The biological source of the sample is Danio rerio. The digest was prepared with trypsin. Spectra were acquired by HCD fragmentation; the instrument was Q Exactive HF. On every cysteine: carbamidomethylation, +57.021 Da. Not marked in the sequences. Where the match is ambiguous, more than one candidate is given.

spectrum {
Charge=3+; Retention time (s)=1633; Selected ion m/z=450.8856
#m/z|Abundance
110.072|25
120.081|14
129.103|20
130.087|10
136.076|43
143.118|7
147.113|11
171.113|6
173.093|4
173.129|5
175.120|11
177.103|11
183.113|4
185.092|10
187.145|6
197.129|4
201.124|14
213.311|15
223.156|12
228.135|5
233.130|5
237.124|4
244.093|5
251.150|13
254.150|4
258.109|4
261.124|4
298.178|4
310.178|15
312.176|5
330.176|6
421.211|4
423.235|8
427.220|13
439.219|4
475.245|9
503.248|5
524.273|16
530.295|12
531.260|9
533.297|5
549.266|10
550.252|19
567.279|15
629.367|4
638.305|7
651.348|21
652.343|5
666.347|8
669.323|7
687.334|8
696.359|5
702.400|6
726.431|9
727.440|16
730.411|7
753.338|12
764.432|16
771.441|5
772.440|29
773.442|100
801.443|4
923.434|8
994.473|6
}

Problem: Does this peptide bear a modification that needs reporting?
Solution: No modifications to list.

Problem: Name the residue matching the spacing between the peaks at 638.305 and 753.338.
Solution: Observed 115.033, residue mass 115.027, matched to aspartate (D).

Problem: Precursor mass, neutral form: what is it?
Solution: 1349.635 Da [(m/z − 1.00728) × 3].

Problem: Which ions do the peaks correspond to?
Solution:
- y1, 175.120
- y2, 312.176
- y3, 475.245
- y4, 638.305
- y5, 753.338
- y7, 923.434
- y8, 994.473
- b2, 228.135
- imm(H), 110.072
- imm(Y), 136.076

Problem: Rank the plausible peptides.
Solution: INEAGLDYYHR - 99%